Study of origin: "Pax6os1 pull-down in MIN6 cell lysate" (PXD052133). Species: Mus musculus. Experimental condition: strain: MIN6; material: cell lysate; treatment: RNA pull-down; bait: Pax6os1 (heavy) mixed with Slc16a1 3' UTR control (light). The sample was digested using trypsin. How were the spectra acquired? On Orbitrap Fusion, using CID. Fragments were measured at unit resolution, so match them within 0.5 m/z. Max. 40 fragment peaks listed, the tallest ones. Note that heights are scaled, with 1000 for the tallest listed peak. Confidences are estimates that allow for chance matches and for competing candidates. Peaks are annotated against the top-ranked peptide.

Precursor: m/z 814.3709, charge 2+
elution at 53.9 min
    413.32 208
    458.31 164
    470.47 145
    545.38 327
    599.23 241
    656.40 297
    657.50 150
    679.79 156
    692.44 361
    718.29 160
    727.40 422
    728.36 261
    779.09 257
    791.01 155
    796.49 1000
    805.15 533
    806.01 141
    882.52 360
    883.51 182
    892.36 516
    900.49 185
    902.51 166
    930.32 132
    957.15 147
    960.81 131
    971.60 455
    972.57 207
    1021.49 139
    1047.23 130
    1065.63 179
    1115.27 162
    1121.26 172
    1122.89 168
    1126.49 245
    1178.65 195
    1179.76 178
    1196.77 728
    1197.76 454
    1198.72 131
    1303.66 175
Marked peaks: y4 at 458.31, y5 at 545.38, y6 at 692.44, b7-H2O at 718.29, parent-H2O²⁺ at 805.15, y8 at 892.36, y9 at 1021.49, b10-H2O at 1065.63
Interpretation: STSETTEEAFSSSVR(+10)
Conf.: very likely, 90%
Mods: a heavy SILAC label on R15
Share of listed intensity explained: 23%
Bonds covered: 5 of 14
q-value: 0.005
Source protein: MICOS complex subunit Mic60 (Immt, Q8CAQ8)
Observed mass: 1626.727 Da